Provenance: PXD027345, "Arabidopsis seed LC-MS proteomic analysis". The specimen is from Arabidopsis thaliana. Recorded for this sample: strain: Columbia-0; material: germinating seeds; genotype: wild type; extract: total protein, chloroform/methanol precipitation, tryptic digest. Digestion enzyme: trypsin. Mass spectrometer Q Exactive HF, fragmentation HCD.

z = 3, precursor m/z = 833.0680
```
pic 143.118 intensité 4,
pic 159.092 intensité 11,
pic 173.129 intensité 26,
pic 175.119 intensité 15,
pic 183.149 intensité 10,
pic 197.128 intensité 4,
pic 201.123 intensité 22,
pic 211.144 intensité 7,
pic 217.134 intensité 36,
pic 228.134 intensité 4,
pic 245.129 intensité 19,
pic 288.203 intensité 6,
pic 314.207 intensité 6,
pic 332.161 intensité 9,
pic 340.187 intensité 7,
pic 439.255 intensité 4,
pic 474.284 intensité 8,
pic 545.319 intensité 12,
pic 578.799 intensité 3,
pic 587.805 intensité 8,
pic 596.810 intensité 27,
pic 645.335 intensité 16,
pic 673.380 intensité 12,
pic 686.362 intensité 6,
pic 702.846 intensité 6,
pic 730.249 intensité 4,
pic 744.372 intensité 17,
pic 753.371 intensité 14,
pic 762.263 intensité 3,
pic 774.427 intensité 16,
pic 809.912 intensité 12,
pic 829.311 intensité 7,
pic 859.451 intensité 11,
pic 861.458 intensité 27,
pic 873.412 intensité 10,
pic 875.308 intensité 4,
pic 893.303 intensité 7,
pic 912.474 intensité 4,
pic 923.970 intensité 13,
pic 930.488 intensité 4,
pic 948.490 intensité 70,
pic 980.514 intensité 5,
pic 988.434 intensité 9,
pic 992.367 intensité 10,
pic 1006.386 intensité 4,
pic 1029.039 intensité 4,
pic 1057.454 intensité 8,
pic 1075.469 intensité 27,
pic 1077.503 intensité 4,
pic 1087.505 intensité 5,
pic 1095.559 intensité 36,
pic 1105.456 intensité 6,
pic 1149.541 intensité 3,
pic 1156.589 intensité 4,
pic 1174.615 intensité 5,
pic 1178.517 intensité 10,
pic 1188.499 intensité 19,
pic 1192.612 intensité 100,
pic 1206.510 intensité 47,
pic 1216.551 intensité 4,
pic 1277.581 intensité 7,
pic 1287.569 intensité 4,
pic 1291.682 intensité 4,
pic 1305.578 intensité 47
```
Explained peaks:
- y1+, 175.119
- y2+, 288.203
- y3+, 474.284
- y4+, 545.319
- y5+, 673.380
- y6+, 774.427
- y7+, 861.458
- y8+, 948.490
- y9+, 1095.559
- y10+, 1192.612
- y10++, 596.810
- y11+, 1291.682
- b2+, 201.123
- b3+, 314.207
- b8+, 873.412
- b9+, 988.434
- b10+, 1075.469
- b11+, 1206.510
- b12+, 1305.578
- y8-H2O+, 930.488
- y10-H2O++, 587.805
- b10-H2O+, 1057.454
- b11-H2O+, 1188.499
- b12-H2O+, 1287.569
- a2+, 173.129
- a11+, 1178.517
- a12+, 1277.581
- int(VP), 197.128
- int(PF-CO), 217.134
- int(PF), 245.129
- int(PFS), 332.161
- immonium W, 159.092
Sequence: SLIYSGDHDSMVPFSSTQAWIR
ID confidence: very high
PTMs: none
Molecular formula: C111H165N29O35S
Share of listed intensity explained: 75%
Bond coverage: 16 of 21
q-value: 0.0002
Neutral mass: 2496.182 Da
Residues the ladder does not order: S1-L2, Y4-H8